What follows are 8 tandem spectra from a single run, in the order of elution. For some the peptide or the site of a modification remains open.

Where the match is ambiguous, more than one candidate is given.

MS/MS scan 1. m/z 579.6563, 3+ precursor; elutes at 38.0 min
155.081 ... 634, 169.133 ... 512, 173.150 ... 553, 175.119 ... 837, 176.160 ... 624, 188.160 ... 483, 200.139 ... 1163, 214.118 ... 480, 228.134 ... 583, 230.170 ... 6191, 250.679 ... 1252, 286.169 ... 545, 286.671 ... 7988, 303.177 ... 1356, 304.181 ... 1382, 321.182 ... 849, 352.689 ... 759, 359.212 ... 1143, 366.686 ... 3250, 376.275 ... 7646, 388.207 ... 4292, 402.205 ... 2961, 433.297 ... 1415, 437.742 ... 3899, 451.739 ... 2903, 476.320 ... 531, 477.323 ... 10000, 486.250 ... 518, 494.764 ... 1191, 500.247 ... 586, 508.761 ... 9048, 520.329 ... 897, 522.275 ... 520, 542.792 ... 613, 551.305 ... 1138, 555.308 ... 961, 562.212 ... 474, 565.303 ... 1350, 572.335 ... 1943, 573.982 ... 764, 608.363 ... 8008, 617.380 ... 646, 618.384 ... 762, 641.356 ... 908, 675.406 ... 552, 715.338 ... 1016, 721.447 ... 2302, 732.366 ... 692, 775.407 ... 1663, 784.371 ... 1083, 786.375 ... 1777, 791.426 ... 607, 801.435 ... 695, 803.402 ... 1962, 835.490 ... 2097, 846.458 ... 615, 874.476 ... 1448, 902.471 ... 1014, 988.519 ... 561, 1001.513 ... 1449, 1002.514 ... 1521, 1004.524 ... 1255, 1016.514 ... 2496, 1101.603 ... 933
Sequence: [+229.1629]-RADC[+57.0215]AVNLMTK[+229.1629] (99%)
PTMs: a TMT 6/10/11-plex tag on the N-terminus, carbamidomethylation on C4 and a TMT 6/10/11-plex tag on K11 | Formula: C67[13C]8H131N19[15N]2O21S2 | Mass error: -0.5 ppm | Backbone bonds with an ion: 8 of 10 | Precursor neutral mass: 1735.947 Da | Residues whose order the peaks leave open: R1-D3
What each peak is: 477.32 [y2]; 508.76 [b7^2]; 608.36 [y3]; 286.67 [b3^2]; 376.28 [y1]; 230.17 [whole tag]; 366.69 [b4^2]; 402.21 [b5^2]; 451.74 [b6^2]; 1016.51 [b7]; 721.45 [y4]; 835.49 [y5]; 803.40 [b5]; 572.34 [b3]; 786.38 [b5-NH3]; 775.41 [a5]; 874.48 [a6]; 565.30 [b8^2]; 200.14 [int. NL-CO]; 715.34 [b4-NH3]; 902.47 [b6]; 555.31 [b3-NH3]; 573.98 [prec-NH3^3]; 732.37 [b4]; 500.25 [b7-NH3^2]; 228.13 [int. NL]; 988.52 [a7]; 214.12 [int. VN]

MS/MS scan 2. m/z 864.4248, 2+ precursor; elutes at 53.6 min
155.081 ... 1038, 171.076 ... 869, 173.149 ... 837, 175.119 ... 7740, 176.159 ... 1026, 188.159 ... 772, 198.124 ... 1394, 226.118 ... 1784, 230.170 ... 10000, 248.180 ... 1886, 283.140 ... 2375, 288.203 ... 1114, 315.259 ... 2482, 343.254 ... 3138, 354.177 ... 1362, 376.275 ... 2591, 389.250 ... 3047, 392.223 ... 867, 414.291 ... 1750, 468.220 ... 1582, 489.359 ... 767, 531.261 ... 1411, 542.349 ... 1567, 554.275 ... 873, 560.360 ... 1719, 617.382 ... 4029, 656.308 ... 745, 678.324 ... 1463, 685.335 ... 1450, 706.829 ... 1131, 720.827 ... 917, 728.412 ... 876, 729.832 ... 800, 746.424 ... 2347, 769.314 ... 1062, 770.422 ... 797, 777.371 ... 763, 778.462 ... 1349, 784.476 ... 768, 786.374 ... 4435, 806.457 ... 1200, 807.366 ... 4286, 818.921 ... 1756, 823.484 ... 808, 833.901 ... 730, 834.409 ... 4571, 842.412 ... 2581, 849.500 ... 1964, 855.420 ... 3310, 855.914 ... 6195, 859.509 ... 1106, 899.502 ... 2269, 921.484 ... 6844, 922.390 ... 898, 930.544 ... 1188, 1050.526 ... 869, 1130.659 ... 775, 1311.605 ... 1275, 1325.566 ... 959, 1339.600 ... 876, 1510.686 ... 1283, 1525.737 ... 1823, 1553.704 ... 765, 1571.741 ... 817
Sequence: [+229.1629]-IAQLEDEC[+57.0215]ETLR and a sodium ion in place of a proton (+21.982 Da), position not fixed by the fragments (90%)
Precursor neutral mass: 1726.835 Da
What each peak is: 230.17 [whole tag]; 175.12 [y1]; 921.48 [b6]; 855.91 [prec-NH3^2]; 807.37 [y6]; 855.42 [prec-H2O^2]; 343.25 [b1]; 389.25 [y3]; 315.26 [a1]; 414.29 [b2]; 542.35 [b3]; 678.32 [y5]; 778.46 [a5]; 1311.61 [a9]; 806.46 [b5]; 288.20 [y2]; 922.39 [y7]; 1339.60 [b9]; 1050.53 [b7]

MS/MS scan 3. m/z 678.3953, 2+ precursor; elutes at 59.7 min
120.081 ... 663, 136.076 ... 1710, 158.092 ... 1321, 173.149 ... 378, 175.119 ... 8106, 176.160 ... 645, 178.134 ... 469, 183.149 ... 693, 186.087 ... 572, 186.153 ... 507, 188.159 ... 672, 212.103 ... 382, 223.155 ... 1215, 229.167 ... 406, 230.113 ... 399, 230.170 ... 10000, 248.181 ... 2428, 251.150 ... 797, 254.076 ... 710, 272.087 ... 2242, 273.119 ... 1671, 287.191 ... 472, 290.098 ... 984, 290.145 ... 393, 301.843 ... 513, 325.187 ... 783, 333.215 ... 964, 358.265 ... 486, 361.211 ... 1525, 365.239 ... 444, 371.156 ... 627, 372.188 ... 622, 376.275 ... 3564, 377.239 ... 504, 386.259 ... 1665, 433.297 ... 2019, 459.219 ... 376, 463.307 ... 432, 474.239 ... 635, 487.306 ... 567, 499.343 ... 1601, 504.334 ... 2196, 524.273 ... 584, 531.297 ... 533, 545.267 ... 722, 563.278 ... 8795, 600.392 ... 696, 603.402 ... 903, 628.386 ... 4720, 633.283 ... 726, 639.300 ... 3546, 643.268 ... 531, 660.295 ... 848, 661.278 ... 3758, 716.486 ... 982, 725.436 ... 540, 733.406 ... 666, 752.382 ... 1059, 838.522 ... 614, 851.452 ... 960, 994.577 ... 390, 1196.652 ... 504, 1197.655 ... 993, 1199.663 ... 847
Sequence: [+229.1629]-MYDLVAGK[+229.1629] at M+1 (99%)
PTMs: a TMT 6/10/11-plex tag on the N-terminus and a TMT 6/10/11-plex tag on K8 | Formula: C56[13C]8H105N11[15N]2O16S | Backbone bonds with an ion: 7 of 7 | Precursor neutral mass: 1354.776 Da (M+1 peak) | Residues whose order the peaks leave open: none
What each peak is: 230.17 [whole tag]; 376.28 [y1]; 639.30 [b3]; 504.33 [y3]; 433.30 [y2]; 136.08 [Y immonium]; 361.21 [b1]; 752.38 [b4]; 716.49 [y5]; 333.22 [a1]; 851.45 [b5]; 603.40 [y4]; 524.27 [b2]; 487.31 [y3-NH3]; 358.27 [y1-H2O]; 994.58 [y7]

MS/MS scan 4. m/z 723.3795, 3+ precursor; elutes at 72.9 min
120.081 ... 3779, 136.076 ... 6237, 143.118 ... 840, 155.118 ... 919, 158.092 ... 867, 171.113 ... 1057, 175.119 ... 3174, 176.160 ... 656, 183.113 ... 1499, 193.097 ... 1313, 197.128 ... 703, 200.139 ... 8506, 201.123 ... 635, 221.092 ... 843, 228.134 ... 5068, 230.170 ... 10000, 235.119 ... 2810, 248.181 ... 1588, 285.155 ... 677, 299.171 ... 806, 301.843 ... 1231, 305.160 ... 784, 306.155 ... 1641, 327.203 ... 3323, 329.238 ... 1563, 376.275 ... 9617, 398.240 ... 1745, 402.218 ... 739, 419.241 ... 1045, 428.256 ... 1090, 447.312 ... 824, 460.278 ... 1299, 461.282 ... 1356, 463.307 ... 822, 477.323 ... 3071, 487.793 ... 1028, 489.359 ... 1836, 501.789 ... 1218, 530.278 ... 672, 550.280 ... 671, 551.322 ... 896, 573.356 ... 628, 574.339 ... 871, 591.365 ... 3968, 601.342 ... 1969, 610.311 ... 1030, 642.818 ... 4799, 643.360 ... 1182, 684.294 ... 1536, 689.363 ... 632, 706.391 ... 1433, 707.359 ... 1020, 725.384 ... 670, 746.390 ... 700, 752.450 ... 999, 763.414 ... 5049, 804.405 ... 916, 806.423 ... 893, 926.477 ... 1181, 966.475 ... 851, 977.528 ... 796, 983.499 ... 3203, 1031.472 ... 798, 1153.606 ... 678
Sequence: NIVAVGAGFADGLGYGDNTK[+229.1629] (99%)
PTMs: a TMT 6/10/11-plex tag on K20 | Formula: C93[13C]4H151N24[15N]O31 | Mass error: +2.5 ppm | Backbone bonds with an ion: 11 of 19 | Precursor neutral mass: 2167.117 Da | Residues whose order the peaks leave open: N1-I2, V5-D11, G12-L13
What each peak is: 230.17 [whole tag]; 376.28 [y1]; 200.14 [a2]; 136.08 [Y immonium]; 228.13 [b2]; 763.41 [y5]; 591.37 [y3]; 120.08 [F immonium]; 327.20 [b3]; 983.50 [y7]; 477.32 [y2]; 398.24 [b4]; 706.39 [y4]; 193.10 [int. GY-CO]; 926.48 [y6]; 171.11 [int. VA]; 574.34 [y3-NH3]; 966.48 [y7-NH3]; 221.09 [int. GY]; 143.12 [int. VA-CO]; 299.17 [int. AVGA]; 746.39 [y5-NH3]; 1153.61 [y9]; 285.16 [int. VGAG]; 689.36 [y4-NH3]; 573.36 [y3-H2O]

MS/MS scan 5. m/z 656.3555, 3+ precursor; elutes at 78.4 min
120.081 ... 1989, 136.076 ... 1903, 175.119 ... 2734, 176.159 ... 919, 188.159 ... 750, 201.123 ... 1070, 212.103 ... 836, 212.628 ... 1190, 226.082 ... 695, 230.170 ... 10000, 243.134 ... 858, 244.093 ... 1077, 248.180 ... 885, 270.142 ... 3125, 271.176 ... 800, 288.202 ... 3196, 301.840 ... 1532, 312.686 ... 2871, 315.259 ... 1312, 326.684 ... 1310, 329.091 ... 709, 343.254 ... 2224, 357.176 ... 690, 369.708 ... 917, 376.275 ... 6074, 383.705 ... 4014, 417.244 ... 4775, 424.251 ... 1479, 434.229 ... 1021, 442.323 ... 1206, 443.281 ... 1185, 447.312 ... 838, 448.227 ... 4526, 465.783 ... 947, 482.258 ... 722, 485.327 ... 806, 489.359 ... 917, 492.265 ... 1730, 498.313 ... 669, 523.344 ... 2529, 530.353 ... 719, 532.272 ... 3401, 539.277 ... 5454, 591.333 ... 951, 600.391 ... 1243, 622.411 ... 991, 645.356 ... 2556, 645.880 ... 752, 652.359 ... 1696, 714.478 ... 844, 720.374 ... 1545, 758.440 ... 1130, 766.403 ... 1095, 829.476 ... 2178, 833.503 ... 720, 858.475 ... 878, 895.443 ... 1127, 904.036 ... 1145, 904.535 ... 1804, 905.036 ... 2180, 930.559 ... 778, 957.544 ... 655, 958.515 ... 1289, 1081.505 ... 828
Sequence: [+229.1629]-GHDINELEAIIN[+0.9840]ELR at M+1 (90%)
PTMs: a TMT 6/10/11-plex tag on the N-terminus and deamidation on N12 | Formula: C82[13C]4H141N22[15N]O29 | Backbone bonds with an ion: 13 of 14 | Precursor neutral mass: 1966.045 Da (M+1 peak) | Residues whose order the peaks leave open: G1-H2
What each peak is: 230.17 [whole tag]; 539.28 [b3]; 417.24 [y3]; 448.23 [b6^2]; 383.71 [b5^2]; 532.27 [y4]; 288.20 [y2]; 270.14 [b3^2]; 175.12 [y1]; 645.36 [y5]; 829.48 [y7]; 652.36 [b4]; 424.25 [b2]; 326.68 [b4^2]; 958.52 [y8]; 212.63 [b2^2]; 758.44 [y6]; 895.44 [b6]; 766.40 [b5]; 244.09 [int. NE]; 243.13 [int. EL]; 271.18 [y2-NH3]; 226.08 [int. NE-H2O]; 357.18 [int. INE]

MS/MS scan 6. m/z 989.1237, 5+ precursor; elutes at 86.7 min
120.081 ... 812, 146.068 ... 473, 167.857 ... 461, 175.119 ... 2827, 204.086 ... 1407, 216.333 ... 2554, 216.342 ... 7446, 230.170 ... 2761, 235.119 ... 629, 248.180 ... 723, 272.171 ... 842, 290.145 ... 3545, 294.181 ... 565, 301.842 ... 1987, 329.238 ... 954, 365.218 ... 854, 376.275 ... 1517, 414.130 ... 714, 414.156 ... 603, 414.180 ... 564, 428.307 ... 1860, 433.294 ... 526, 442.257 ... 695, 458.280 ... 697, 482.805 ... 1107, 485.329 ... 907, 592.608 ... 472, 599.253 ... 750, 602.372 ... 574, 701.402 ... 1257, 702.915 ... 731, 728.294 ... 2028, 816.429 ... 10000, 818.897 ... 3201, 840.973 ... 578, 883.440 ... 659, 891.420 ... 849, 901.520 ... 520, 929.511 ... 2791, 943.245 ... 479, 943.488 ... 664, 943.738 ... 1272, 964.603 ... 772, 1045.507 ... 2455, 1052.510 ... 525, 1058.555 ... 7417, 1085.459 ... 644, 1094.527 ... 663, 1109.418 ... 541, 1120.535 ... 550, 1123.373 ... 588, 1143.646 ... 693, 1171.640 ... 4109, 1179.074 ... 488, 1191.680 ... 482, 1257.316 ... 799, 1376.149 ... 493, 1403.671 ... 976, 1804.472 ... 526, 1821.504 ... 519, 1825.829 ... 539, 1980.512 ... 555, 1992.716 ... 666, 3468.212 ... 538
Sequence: [+229.1629]-VVGTDDIELPPGILK[+229.1629]EPTIEFEPALGDGLK[+229.1629]HEDEGHDDR at M+1 (90%)
PTMs: a TMT 6/10/11-plex tag on the N-terminus, a TMT 6/10/11-plex tag on K15 and a TMT 6/10/11-plex tag on K30 | Formula: C210[13C]12H350N51[15N]3O72 | Backbone bonds with an ion: 16 of 38 | Precursor neutral mass: 4940.582 Da (M+1 peak) | Residues whose order the peaks leave open: T4-D5, P10-E16, P17-E22, P23-D27, G28-K30, H31-D33, G35-D37
What each peak is: 816.43 [b6]; 1058.56 [b8]; 1171.64 [b9]; 290.15 [y2]; 818.90 [y12^2]; 175.12 [y1]; 929.51 [b7]; 230.17 [whole tag]; 1045.51 [y17^2]; 728.29 [y6]; 428.31 [b2]; 701.40 [b5]; 1403.67 [y23^2]; 329.24 [b1]; 485.33 [b3]; 365.22 [int. LPPG]; 120.08 [F immonium]; 1257.32 [y30^3]; 599.25 [y5]; 1143.65 [a9]; 1109.42 [y9]; 901.52 [a7]

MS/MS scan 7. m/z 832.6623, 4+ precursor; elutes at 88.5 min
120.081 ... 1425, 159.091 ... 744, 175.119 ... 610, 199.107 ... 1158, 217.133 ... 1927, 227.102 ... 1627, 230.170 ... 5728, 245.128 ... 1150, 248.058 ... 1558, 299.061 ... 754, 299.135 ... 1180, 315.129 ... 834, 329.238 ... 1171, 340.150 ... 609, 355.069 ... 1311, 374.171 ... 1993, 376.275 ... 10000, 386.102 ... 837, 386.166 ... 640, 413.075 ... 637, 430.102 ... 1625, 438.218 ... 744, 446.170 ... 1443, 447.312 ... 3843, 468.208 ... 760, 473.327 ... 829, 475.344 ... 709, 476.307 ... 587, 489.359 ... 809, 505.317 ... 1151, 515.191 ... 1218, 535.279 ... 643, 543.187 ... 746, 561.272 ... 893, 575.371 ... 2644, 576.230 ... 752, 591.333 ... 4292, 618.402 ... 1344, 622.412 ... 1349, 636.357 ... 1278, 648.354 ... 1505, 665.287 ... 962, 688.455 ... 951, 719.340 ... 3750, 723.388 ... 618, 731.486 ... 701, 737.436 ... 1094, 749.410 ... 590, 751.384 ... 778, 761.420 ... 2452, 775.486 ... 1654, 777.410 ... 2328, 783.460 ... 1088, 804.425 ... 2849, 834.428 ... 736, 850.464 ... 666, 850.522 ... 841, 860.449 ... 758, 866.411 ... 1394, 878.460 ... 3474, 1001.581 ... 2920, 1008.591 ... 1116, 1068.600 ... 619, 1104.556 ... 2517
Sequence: [+229.1629]-VFDWTPEPFESDSLPSN[+0.9840]M[+15.9949]PESLQAK[+229.1629] at M+1 (70%); or [+229.1629]-VFDWTPEPFESDSLPSNM[+15.9949]PESLQAK[+229.1629] at M+2 (10%)
Deamidation and a 13C precursor both add about 1 Da.
Precursor neutral mass: 3326.620 Da (M+1 peak)
What each peak is (best match): 376.28 [y1]; 230.17 [whole tag]; 591.33 [b3]; 447.31 [y2]; 878.46 [b5]; 1001.58 [y7]; 575.37 [y3]; 1104.56 [b7]; 777.41 [b4]; 374.17 [int. EPF]; 775.49 [y5]; 120.08 [F immonium]; 329.24 [b1]; 688.46 [y4]; 860.45 [b5-H2O]; 576.23 [int. PFESD]; 159.09 [W immonium]; 850.46 [a5]; 476.31 [b2]

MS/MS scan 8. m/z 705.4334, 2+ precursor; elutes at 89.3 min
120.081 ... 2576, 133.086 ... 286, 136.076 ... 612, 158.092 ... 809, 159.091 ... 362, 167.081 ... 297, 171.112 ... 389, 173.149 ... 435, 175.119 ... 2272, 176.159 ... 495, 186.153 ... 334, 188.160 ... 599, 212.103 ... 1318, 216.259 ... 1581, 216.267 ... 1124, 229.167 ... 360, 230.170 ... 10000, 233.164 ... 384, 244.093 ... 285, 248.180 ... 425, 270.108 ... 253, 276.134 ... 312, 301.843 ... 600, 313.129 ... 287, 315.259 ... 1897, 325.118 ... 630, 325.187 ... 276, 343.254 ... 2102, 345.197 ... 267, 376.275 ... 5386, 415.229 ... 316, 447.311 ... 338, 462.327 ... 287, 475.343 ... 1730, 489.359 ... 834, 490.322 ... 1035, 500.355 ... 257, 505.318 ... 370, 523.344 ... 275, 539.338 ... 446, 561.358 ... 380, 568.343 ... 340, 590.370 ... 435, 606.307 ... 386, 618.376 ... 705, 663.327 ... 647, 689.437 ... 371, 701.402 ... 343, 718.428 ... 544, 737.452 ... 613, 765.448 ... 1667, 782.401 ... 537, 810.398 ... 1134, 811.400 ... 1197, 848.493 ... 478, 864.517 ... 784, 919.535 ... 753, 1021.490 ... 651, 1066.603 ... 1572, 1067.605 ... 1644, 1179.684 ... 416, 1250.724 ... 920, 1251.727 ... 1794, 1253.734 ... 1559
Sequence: [+229.1629]-IFAGFVLSGIR at M+1 (99%)
PTMs: a TMT 6/10/11-plex tag on the N-terminus | Formula: C65[13C]4H110N15[15N]O15 | Backbone bonds with an ion: 7 of 10 | Precursor neutral mass: 1408.852 Da (M+1 peak) | Residues whose order the peaks leave open: L7-I10
What each peak is: 230.17 [whole tag]; 120.08 [F immonium]; 175.12 [y1]; 343.25 [b1]; 315.26 [a1]; 765.45 [b5]; 1067.61 [y10 iso1]; 1066.60 [y10]; 490.32 [b2]; 158.09 [y1-NH3]; 864.52 [b6]; 919.54 [y9]; 618.38 [b4]; 737.45 [a5]; 848.49 [y8]; 561.36 [b3]; 415.23 [y4-NH3]; 276.13 [int. FAG]; 462.33 [a2]

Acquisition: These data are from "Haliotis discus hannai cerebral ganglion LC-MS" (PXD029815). Sampled organism(s): Haliotis discus hannai. Sample conditions: run type: fraction series; material: cerebral ganglion; time of day: 00:00 (group D) and 12:00 (group L) mixed in TMT set. The proteins were cleaved with trypsin. How were the spectra acquired? On LTQ FT, using HCD.